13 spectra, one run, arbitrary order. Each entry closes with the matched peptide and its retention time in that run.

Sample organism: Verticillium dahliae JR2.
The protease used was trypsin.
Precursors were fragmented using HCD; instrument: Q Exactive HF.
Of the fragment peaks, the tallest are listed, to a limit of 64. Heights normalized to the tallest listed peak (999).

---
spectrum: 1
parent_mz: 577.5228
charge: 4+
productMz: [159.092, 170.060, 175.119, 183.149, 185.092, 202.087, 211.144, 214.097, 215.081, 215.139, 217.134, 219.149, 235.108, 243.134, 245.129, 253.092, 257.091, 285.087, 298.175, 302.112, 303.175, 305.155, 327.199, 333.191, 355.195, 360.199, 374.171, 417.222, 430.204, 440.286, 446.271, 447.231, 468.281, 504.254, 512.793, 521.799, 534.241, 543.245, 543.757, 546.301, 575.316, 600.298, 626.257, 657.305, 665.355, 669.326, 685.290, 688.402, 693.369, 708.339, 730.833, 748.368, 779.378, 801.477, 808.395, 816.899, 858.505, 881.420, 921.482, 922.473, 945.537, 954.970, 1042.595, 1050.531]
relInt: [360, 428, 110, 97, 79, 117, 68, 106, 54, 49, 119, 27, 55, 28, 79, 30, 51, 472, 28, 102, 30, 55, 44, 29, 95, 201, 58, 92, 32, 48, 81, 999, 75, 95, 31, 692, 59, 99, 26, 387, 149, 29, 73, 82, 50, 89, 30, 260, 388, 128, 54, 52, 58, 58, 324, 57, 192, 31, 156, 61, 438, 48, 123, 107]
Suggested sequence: WDPFEHDTTKELDFVSGQR (prob. 99%)
Interpreted peaks: 159.092 [immonium W], 175.119 [y1], 215.139 [int. EL-CO], 217.134 [int. PF-CO], 243.134 [int. EL], 245.129 [int. PF], 253.092 [int. HD], 302.112 [b2], 303.175 [y2], 360.199 [y3], 374.171 [int. PFE], 430.204 [y4-NH3], 447.231 [y4], 546.301 [y5], 626.257 [int. PFEHD], 669.326 [y17(3+)], 685.290 [b11-NH3(2+)], 693.369 [y6], 748.368 [y13(2+)], 808.395 [y7], 816.899 [y14(2+)], 881.420 [y15(2+)], 921.482 [y8], 954.970 [y16(2+)], 1050.531 [y9]
Retention time: 54.0 min

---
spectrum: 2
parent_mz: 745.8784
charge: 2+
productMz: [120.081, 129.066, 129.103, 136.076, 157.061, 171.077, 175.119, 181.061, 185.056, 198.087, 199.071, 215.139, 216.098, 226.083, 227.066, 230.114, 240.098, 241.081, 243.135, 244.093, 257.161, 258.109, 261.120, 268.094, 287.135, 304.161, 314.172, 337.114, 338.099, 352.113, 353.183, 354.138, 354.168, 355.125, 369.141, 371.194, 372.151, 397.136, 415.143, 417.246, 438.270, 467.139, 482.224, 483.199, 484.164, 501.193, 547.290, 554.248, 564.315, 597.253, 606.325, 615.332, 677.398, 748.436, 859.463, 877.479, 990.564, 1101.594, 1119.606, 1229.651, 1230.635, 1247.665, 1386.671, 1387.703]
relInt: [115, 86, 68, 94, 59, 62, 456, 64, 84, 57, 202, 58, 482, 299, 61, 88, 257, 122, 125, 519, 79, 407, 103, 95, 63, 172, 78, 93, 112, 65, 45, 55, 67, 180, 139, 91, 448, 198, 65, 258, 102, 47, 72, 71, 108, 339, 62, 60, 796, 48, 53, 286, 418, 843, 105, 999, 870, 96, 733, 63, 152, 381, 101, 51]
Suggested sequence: NEQELEAIFLER (prob. 99%)
Interpreted peaks: 120.081 [immonium F], 175.119 [y1], 215.139 [int. EL-CO], 216.098 [a2], 226.083 [b2-H2O], 227.066 [b2-NH3], 230.114 [int. EQ-CO], 240.098 [int. EQ-H2O], 243.135 [int. EL], 244.093 [b2], 258.109 [int. EQ], 287.135 [y2-NH3], 304.161 [y2], 314.172 [int. LEA], 353.183 [int. QEL-H2O], 354.138 [b3-H2O], 355.125 [b3-NH3], 371.194 [int. QEL], 372.151 [b3], 417.246 [y3], 484.164 [b4-NH3], 501.193 [b4], 547.290 [y4-NH3], 564.315 [y4], 597.253 [b5-NH3], 615.332 [y10-H2O(2+)], 677.398 [y5], 748.436 [y6], 859.463 [y7-H2O], 877.479 [y7], 990.564 [y8], 1101.594 [y9-H2O], 1119.606 [y9], 1229.651 [y10-H2O], 1230.635 [y10-NH3], 1247.665 [y10]
Retention time: 63.1 min

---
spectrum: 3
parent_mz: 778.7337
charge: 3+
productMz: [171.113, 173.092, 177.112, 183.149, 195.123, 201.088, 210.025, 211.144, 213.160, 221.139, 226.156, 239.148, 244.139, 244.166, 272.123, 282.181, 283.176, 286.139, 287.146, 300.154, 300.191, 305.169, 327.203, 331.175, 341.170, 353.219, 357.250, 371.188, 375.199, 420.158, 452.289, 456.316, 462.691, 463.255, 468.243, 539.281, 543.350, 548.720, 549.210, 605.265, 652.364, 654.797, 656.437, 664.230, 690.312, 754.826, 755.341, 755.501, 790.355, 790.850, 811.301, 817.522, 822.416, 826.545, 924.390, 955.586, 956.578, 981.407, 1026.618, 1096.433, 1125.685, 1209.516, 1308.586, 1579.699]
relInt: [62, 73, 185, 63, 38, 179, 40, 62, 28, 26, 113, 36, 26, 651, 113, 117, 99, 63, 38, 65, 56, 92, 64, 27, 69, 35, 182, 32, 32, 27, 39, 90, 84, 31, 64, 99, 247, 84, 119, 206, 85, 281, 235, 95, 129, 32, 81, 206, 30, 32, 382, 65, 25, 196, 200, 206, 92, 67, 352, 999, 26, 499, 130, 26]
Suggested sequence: [Gln->pyro-Glu]-QNGHEDFLGDLVAEAVLSVLPK (prob. 99%)
Interpreted peaks: 171.113 [int. LG], 173.092 [int. AE-CO], 183.149 [int. LP-CO], 201.088 [int. AE], 211.144 [int. LP], 213.160 [int. LV], 226.156 [y2-H2O], 244.166 [y2], 272.123 [int. AEA], 282.181 [int. VLS-H2O], 286.139 [int. LGD], 300.154 [int. VAE], 300.191 [int. VLS], 357.250 [y3], 420.158 [b4], 456.316 [y4], 462.691 [b8(2+)], 543.350 [y5], 548.720 [b10(2+)], 549.210 [b5], 605.265 [b11(2+)], 654.797 [b12(2+)], 656.437 [y6], 664.230 [b6], 690.312 [b13(2+)], 754.826 [b14(2+)], 755.501 [y7], 790.355 [b15(2+)], 790.850 [b15(2+) isotope], 811.301 [b7], 826.545 [y8], 924.390 [b8], 955.586 [y9], 981.407 [b9], 1026.618 [y10], 1096.433 [b10], 1125.685 [y11], 1209.516 [b11], 1308.586 [b12], 1579.699 [b15]
Retention time: 95.3 min

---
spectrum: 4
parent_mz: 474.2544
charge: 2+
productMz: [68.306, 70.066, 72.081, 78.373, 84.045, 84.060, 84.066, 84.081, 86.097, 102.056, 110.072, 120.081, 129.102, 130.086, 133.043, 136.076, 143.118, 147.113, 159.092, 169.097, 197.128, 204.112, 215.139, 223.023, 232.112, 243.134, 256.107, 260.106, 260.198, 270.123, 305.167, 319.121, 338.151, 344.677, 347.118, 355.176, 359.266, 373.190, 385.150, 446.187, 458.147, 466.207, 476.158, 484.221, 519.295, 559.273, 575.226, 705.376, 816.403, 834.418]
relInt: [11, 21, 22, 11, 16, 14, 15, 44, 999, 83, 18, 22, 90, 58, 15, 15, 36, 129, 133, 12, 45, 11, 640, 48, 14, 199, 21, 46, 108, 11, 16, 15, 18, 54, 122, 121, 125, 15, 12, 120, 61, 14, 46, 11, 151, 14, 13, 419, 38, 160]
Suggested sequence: LEWC[Carbamidomethyl]VLK (prob. 99%)
Interpreted peaks: 72.081 [immonium V], 84.045 [immonium E-H2O], 84.081 [immonium K-NH3], 86.097 [immonium L/I], 102.056 [immonium E], 129.102 [y1-H2O], 130.086 [y1-NH3], 133.043 [immonium C(cam)], 147.113 [y1], 159.092 [immonium W], 215.139 [a2], 232.112 [int. C[Carbamidomethyl]V-CO], 243.134 [b2], 260.106 [int. C[Carbamidomethyl]V], 260.198 [y2], 319.121 [int. WC[Carbamidomethyl]-CO], 344.677 [y5-NH3(2+)], 347.118 [int. WC[Carbamidomethyl]], 359.266 [y3], 373.190 [int. C[Carbamidomethyl]VL], 446.187 [int. WC[Carbamidomethyl]V], 458.147 [int. EWC[Carbamidomethyl]-H2O], 476.158 [int. EWC[Carbamidomethyl]], 519.295 [y4], 559.273 [int. WC[Carbamidomethyl]VL], 575.226 [int. EWC[Carbamidomethyl]V], 705.376 [y5], 816.403 [y6-H2O], 834.418 [y6]
Retention time: 46.7 min

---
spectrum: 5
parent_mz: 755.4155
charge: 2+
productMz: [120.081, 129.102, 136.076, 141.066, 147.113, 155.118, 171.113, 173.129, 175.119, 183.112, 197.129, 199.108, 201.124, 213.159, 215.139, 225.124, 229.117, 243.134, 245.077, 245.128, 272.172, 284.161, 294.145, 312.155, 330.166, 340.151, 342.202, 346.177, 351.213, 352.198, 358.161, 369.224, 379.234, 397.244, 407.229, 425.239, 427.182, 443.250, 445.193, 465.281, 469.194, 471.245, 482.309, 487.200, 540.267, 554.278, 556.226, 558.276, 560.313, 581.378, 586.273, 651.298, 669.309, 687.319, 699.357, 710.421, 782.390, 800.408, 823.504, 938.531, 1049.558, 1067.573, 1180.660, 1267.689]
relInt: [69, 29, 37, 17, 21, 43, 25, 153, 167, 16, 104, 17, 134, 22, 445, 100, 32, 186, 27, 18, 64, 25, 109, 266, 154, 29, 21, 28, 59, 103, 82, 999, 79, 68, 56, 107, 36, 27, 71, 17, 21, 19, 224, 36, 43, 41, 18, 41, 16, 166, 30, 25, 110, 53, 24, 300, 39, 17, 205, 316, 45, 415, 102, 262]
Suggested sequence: ELSIEDIEVLPPR (prob. 99%)
Interpreted peaks: 173.129 [int. LS-CO], 175.119 [y1], 183.112 [int. LS-H2O], 201.124 [int. LS], 213.159 [int. VL], 215.139 [a2], 225.124 [b2-H2O], 229.117 [int. DI], 243.134 [b2], 245.077 [int. ED], 272.172 [y2], 312.155 [b3-H2O], 330.166 [b3], 340.151 [int. IED-H2O], 342.202 [int. IEV], 351.213 [y3-H2O], 352.198 [y3-NH3], 358.161 [int. IED], 369.224 [y3], 425.239 [b4-H2O], 443.250 [b4], 445.193 [int. SIED], 465.281 [y4-NH3], 471.245 [int. IEDI], 482.309 [y4], 487.200 [int. EDIE], 554.278 [b5-H2O], 581.378 [y5], 669.309 [b6-H2O], 687.319 [b6], 710.421 [y6], 782.390 [b7-H2O], 800.408 [b7], 823.504 [y7], 938.531 [y8], 1049.558 [y9-H2O], 1067.573 [y9], 1180.660 [y10], 1267.689 [y11]
Retention time: 68.6 min

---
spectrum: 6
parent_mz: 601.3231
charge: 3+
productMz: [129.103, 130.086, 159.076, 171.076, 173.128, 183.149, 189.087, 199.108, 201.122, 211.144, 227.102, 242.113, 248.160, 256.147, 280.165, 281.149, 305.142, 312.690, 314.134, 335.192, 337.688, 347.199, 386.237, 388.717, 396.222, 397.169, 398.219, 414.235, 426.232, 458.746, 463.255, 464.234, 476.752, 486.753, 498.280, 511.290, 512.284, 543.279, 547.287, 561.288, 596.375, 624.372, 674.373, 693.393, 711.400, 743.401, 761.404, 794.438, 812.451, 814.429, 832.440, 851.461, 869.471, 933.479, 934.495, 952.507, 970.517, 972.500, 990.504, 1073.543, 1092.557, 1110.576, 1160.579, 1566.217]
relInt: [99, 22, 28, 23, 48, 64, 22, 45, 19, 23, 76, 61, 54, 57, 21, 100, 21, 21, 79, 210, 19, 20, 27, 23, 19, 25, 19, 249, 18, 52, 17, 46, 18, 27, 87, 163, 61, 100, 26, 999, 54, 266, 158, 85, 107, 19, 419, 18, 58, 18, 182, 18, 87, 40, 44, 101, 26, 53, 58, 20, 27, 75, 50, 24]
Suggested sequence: KGDLPISTGTASLPESTK (prob. 99%)
Interpreted peaks: 129.103 [y1-H2O], 130.086 [y1-NH3], 159.076 [int. TG], 171.076 [int. ST-H2O], 173.128 [int. IS-CO], 183.149 [int. LP-CO], 189.087 [int. ST], 199.108 [b4-NH3(2+)], 201.122 [int. IS], 211.144 [int. LP], 227.102 [int. PE], 248.160 [y2], 256.147 [b5(2+)], 281.149 [y5(2+)], 312.690 [b6(2+)], 314.134 [int. PES], 335.192 [y3], 337.688 [y6(2+)], 347.199 [b7-H2O(2+)], 386.237 [a4], 396.222 [b4-H2O], 398.219 [b8-NH3(2+)], 414.235 [b4], 426.232 [b9-H2O(2+)], 464.234 [y4], 476.752 [b10-H2O(2+)], 486.753 [y10-H2O(2+)], 511.290 [b5], 512.284 [b11-H2O(2+)], 543.279 [y5-H2O], 561.288 [y5], 596.375 [a6], 624.372 [b6], 674.373 [y6], 693.393 [b7-H2O], 711.400 [b7], 743.401 [y7-H2O], 761.404 [y7], 794.438 [b8-H2O], 812.451 [b8], 814.429 [y8-H2O], 832.440 [y8], 851.461 [b9-H2O], 869.471 [b9], 933.479 [y9], 952.507 [b10-H2O], 970.517 [b10], 972.500 [y10-H2O], 990.504 [y10], 1073.543 [y11-H2O], 1110.576 [b12-H2O], 1160.579 [y12-H2O]
Retention time: 33.3 min

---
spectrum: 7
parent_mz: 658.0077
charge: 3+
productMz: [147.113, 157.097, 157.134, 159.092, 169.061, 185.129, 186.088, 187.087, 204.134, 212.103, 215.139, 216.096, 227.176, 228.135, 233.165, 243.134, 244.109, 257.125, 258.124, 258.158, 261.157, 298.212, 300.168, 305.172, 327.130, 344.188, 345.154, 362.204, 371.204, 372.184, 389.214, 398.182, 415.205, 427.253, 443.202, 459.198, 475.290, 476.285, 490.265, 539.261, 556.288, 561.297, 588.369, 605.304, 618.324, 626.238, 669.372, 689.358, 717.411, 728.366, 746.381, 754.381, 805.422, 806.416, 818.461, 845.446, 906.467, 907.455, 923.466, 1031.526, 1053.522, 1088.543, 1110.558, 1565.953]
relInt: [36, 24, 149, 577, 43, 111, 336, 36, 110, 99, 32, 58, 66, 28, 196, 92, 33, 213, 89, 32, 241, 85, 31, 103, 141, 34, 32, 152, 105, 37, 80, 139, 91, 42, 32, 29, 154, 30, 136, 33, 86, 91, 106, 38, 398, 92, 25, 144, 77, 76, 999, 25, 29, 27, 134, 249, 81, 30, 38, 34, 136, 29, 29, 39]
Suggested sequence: ANAWLLNTGWVGAGATQGGK (prob. 99%)
Interpreted peaks: 147.113 [y1], 157.097 [int. VG], 159.092 [immonium W], 169.061 [b2-NH3], 186.088 [b2], 204.134 [y2], 216.096 [int. NT], 227.176 [int. LL], 228.135 [int. LN], 244.109 [int. GW], 257.125 [b3], 258.124 [int. AW], 261.157 [y3], 345.154 [int. TGW], 371.204 [y4-H2O], 372.184 [y4-NH3], 389.214 [y4], 415.205 [a4], 443.202 [b4], 459.198 [int. NTGW], 490.265 [y5], 539.261 [b5-NH3], 556.288 [b5], 561.297 [y6], 618.324 [y7], 669.372 [b6], 689.358 [y8], 728.366 [y9-H2O], 746.381 [y9], 845.446 [y10], 923.466 [b9-H2O], 1031.526 [y11], 1088.543 [y12]
Retention time: 64.6 min

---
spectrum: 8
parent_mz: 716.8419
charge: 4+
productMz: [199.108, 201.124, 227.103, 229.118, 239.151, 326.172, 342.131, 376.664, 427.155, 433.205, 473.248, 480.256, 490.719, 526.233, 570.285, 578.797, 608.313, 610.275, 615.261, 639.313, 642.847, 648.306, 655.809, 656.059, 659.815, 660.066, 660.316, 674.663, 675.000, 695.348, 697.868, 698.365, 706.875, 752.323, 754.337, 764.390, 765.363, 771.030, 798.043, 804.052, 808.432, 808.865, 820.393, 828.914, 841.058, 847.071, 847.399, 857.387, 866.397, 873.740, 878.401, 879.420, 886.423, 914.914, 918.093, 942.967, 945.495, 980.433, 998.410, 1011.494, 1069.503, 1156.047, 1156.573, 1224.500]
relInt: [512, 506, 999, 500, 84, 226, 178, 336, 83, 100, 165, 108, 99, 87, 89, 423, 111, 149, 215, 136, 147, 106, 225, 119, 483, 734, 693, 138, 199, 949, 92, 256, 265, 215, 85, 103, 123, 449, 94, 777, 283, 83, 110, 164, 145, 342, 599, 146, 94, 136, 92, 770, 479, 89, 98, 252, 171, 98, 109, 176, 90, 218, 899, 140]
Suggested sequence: IDPEVSSDHLDEDQKPNHISQAFSR (prob. 99%)
Interpreted peaks: 199.108 [int. PE-CO], 201.124 [a2], 227.103 [int. PE], 229.118 [b2], 326.172 [b3], 342.131 [int. DPE], 427.155 [int. SSDH], 473.248 [y8(2+)], 480.256 [y4], 490.719 [b9(2+)], 570.285 [y10-NH3(2+)], 578.797 [y10(2+)], 608.313 [y5], 615.261 [int. PEVSSD], 642.847 [y11(2+)], 659.815 [y23(4+)], 660.066 [y23(4+) isotope], 660.316 [y23(4+) 2nd isotope], 674.663 [y17(3+)], 675.000 [y17(3+) isotope], 695.348 [y6], 697.868 [y12-H2O(2+)], 698.365 [y12-NH3(2+)], 706.875 [y12(2+)], 764.390 [y13(2+)], 771.030 [y20(3+)], 804.052 [y21(3+)], 808.432 [y7], 820.393 [y14-NH3(2+)], 828.914 [y14(2+)], 847.071 [y22(3+)], 847.399 [y22(3+) isotope], 879.420 [y23(3+)], 886.423 [y15(2+)], 942.967 [y16(2+)], 945.495 [y8], 980.433 [b9], 1011.494 [y17(2+)], 1156.047 [y20(2+)], 1156.573 [y10]
Retention time: 30.4 min

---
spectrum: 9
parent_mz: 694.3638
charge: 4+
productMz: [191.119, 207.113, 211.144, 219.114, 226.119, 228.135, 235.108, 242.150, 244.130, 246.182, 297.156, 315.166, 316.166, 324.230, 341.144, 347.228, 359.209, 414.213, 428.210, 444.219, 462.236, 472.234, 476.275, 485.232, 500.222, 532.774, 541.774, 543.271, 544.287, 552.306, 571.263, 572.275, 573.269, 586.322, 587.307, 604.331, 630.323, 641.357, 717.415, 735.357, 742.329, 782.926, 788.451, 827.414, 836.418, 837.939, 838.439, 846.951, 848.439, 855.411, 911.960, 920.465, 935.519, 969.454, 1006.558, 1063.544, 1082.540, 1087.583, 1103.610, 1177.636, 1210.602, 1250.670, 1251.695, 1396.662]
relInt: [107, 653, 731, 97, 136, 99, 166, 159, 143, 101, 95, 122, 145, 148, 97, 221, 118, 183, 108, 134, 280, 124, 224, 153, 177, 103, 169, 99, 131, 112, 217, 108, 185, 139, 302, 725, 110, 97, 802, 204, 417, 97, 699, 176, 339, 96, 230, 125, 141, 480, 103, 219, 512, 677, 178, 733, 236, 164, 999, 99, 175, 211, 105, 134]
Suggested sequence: SFGAHAGNLNLQADKFPAFAIQETVK (prob. 99%)
Interpreted peaks: 191.119 [int. AF-CO], 207.113 [a2], 219.114 [int. AF], 228.135 [int. NL], 235.108 [b2], 242.150 [int. LQ], 244.130 [int. DK], 246.182 [y2], 315.166 [int. ADK], 316.166 [int. FPA], 347.228 [y3], 359.209 [y6(2+)], 428.210 [b9(2+)], 462.236 [int. ADKF], 472.234 [a5], 476.275 [y4], 485.232 [b10(2+)], 500.222 [b5], 532.774 [b11-H2O(2+)], 541.774 [b11(2+)], 543.271 [a6], 552.306 [y10(2+)], 571.263 [b6], 586.322 [y5-H2O], 587.307 [y5-NH3], 604.331 [y5], 717.415 [y6], 742.329 [b8], 782.926 [y14(2+)], 788.451 [y7], 827.414 [b16-H2O(2+)], 836.418 [b16(2+)], 837.939 [y15-H2O(2+)], 838.439 [y15-NH3(2+)], 846.951 [y15(2+)], 855.411 [b9], 920.465 [b18(2+)], 935.519 [y8], 969.454 [b10], 1006.558 [y9], 1082.540 [b11], 1103.610 [y10], 1210.602 [b12], 1250.670 [y11], 1396.662 [b14]
Retention time: 56.7 min

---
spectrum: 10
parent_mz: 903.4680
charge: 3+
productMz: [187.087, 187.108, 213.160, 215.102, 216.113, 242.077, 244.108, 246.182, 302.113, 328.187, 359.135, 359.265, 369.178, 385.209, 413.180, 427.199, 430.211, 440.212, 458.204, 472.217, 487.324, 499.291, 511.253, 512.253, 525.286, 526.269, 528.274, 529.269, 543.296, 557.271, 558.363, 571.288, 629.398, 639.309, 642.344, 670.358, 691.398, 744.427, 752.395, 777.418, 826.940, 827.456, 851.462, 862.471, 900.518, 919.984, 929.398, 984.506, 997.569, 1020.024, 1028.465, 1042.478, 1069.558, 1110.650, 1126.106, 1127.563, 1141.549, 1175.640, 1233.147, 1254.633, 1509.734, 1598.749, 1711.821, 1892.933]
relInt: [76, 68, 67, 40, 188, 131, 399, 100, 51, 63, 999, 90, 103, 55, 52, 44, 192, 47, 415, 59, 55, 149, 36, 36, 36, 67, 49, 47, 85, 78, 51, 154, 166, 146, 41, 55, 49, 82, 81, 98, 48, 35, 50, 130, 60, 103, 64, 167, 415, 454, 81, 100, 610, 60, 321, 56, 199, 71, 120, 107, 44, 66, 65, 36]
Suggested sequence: GWDVIVAEDAVGDRDIPGVDAAQLVK (prob. 99%)
Interpreted peaks: 187.108 [int. DV-CO], 213.160 [int. VI], 215.102 [int. DV], 216.113 [a2], 244.108 [b2], 246.182 [y2], 302.113 [int. WD], 328.187 [int. DVI], 359.135 [b3], 359.265 [y3], 369.178 [int. PGVD], 430.211 [a4], 440.212 [int. PGVDA], 458.204 [b4], 487.324 [y4], 499.291 [y10(2+)], 511.253 [int. PGVDAA], 543.296 [a5], 558.363 [y5], 571.288 [b5], 629.398 [y6], 670.358 [b6], 691.398 [y13(2+)], 744.427 [y7], 777.418 [y15(2+)], 862.471 [y17(2+)], 900.518 [y9], 919.984 [y18(2+)], 984.506 [y19(2+)], 997.569 [y10], 1020.024 [y20(2+)], 1069.558 [y21(2+)], 1110.650 [y11], 1126.106 [y22(2+)], 1175.640 [y23(2+)], 1233.147 [y24(2+)], 1598.749 [b15], 1711.821 [b16]
Retention time: 72.8 min

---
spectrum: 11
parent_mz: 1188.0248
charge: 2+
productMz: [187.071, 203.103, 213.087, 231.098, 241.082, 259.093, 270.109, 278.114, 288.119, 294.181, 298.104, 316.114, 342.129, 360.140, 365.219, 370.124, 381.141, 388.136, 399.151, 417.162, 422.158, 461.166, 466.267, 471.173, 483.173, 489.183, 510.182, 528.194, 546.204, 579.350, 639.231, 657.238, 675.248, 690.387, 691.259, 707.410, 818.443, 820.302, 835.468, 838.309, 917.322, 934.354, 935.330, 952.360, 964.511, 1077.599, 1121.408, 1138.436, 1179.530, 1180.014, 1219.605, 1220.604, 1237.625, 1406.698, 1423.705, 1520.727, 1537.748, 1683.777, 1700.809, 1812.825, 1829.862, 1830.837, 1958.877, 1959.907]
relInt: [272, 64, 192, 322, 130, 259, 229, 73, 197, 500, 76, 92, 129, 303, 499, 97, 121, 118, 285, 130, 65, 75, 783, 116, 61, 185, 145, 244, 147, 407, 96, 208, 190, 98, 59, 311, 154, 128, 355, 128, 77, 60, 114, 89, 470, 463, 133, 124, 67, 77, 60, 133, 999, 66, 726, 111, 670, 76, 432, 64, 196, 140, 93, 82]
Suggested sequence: GETEEEYNWC[Carbamidomethyl]LEQQLTAFK (prob. 99%)
Interpreted peaks: 187.071 [b2], 203.103 [int. ET-CO], 213.087 [int. ET-H2O], 231.098 [int. ET], 241.082 [int. EE-H2O], 259.093 [int. EE], 270.109 [b3-H2O], 278.114 [int. YN], 288.119 [b3], 294.181 [y2], 342.129 [int. ETE-H2O], 360.140 [int. ETE], 365.219 [y3], 370.124 [int. EEE-H2O], 388.136 [int. EEE], 399.151 [b4-H2O], 417.162 [b4], 422.158 [int. EEY], 466.267 [y4], 489.183 [int. ETEE], 528.194 [b5-H2O], 546.204 [b5], 579.350 [y5], 657.238 [b6-H2O], 675.248 [b6], 690.387 [y6-NH3], 707.410 [y6], 818.443 [y7-NH3], 820.302 [b7-H2O], 835.468 [y7], 838.309 [b7], 935.330 [b8-NH3], 952.360 [b8], 964.511 [y8], 1077.599 [y9], 1121.408 [b9-NH3], 1138.436 [b9], 1219.605 [y10-H2O], 1220.604 [y10-NH3], 1237.625 [y10], 1423.705 [y11], 1520.727 [y12-NH3], 1537.748 [y12], 1683.777 [y13-NH3], 1700.809 [y13], 1812.825 [y14-NH3], 1829.862 [y14]
Retention time: 67.7 min

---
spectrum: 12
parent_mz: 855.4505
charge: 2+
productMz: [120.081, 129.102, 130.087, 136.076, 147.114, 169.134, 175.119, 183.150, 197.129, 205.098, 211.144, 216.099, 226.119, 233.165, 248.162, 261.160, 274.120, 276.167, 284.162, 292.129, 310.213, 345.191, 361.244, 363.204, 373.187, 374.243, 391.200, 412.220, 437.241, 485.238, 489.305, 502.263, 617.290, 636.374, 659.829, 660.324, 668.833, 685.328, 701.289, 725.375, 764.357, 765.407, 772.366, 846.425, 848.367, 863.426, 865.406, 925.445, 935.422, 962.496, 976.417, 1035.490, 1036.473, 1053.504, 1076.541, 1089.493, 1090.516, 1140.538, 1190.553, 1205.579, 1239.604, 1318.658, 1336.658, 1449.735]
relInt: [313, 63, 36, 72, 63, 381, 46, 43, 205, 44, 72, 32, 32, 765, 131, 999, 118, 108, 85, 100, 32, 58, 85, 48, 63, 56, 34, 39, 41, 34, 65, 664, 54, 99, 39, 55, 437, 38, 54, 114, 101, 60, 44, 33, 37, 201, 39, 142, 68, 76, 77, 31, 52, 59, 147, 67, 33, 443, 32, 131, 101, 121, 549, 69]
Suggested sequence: FLLPVSQC[Carbamidomethyl]EFQLTK (prob. 99%)
Interpreted peaks: 120.081 [immonium F], 129.102 [y1-H2O], 130.087 [y1-NH3], 147.114 [y1], 169.134 [int. PV-CO], 183.150 [int. LP-CO], 197.129 [int. PV], 211.144 [int. LP], 216.099 [int. SQ], 233.165 [a2], 248.162 [y2], 261.160 [b2], 284.162 [int. PVS], 310.213 [int. LPV], 361.244 [y3], 374.243 [b3], 412.220 [int. PVSQ], 489.305 [y4], 636.374 [y5], 659.829 [y11-H2O(2+)], 660.324 [y11-NH3(2+)], 668.833 [y11(2+)], 701.289 [int. PVSQC[Carbamidomethyl]E], 725.375 [y12(2+)], 765.407 [y6], 925.445 [y7], 1035.490 [y8-H2O], 1036.473 [y8-NH3], 1053.504 [y8], 1140.538 [y9], 1239.604 [y10], 1318.658 [y11-H2O], 1336.658 [y11], 1449.735 [y12]
Retention time: 69.0 min

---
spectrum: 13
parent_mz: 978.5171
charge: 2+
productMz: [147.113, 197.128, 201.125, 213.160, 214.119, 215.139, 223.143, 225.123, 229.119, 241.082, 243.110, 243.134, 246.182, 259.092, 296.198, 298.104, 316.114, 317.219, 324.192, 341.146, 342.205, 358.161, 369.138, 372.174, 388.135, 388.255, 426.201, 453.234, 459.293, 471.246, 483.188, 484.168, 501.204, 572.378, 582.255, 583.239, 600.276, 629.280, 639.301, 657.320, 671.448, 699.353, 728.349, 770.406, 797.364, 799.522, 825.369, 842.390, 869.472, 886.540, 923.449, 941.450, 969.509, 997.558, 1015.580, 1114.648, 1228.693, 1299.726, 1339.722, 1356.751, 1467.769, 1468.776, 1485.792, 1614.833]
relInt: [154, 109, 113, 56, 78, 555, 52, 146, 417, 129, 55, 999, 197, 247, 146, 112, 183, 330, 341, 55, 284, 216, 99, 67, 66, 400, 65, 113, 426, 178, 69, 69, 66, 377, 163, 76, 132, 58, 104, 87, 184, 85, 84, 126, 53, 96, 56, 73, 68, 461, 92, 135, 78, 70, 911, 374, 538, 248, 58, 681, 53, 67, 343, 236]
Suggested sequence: ELVEEGANVESQVLAAAVK (prob. 99%)
Interpreted peaks: 147.113 [y1], 201.125 [int. VE-CO], 213.160 [int. LV], 214.119 [int. NV], 215.139 [a2], 225.123 [b2-H2O], 229.119 [int. VE], 241.082 [int. EE-H2O], 243.110 [int. GAN], 243.134 [b2], 246.182 [y2], 259.092 [int. EE], 298.104 [int. EEG-H2O], 316.114 [int. EEG], 317.219 [y3], 324.192 [b3-H2O], 342.205 [b3], 358.161 [int. VEE], 388.255 [y4], 453.234 [b4-H2O], 459.293 [y5], 471.246 [b4], 572.378 [y6], 639.301 [b6-H2O], 671.448 [y7], 728.349 [b7], 825.369 [b8-NH3], 842.390 [b8], 886.540 [y9], 923.449 [b9-H2O], 969.509 [p-H2O(2+)], 1015.580 [y10], 1114.648 [y11], 1228.693 [y12], 1299.726 [y13], 1339.722 [y14-NH3], 1356.751 [y14], 1468.776 [y15-NH3], 1485.792 [y15], 1614.833 [y16]
Retention time: 63.6 min